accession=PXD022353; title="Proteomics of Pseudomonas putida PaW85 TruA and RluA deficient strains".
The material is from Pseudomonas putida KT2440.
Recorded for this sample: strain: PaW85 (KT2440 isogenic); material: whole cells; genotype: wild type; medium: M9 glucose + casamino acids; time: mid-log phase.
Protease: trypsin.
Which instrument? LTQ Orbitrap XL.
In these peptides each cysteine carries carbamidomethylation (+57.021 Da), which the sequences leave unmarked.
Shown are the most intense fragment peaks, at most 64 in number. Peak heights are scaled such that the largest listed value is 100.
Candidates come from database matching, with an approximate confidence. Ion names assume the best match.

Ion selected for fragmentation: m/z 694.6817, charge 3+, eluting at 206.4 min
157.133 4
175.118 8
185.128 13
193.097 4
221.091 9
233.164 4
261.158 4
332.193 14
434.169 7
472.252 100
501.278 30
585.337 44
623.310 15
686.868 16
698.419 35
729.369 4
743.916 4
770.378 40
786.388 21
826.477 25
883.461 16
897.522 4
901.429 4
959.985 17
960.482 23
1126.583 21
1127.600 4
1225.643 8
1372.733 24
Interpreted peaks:
a2	193.097
b2	221.091
y3	332.193
y5	623.310
y11^2	686.868
y6	770.378
y7	883.461
y16^2	959.985
y16^2 isotope	960.482
y9	1126.583
y10	1225.643
y11	1372.733
First choice: YGDNFIFVDKIFYQGQK, 0.99
PTMs: none | Theoretical neutral mass: 2081.0258 Da | Error: -1.2 ppm | Share of listed intensity explained: 40% | Protein match: Nucleoside-specific outer membrane channel protein Tsx (PP_4293, Q88F07) | Protein positions: 60-76 | Protein's organism: Pseudomonas putida | Order taken from the database: D3-I6, D9-K10, Y13-Q14, G15-K17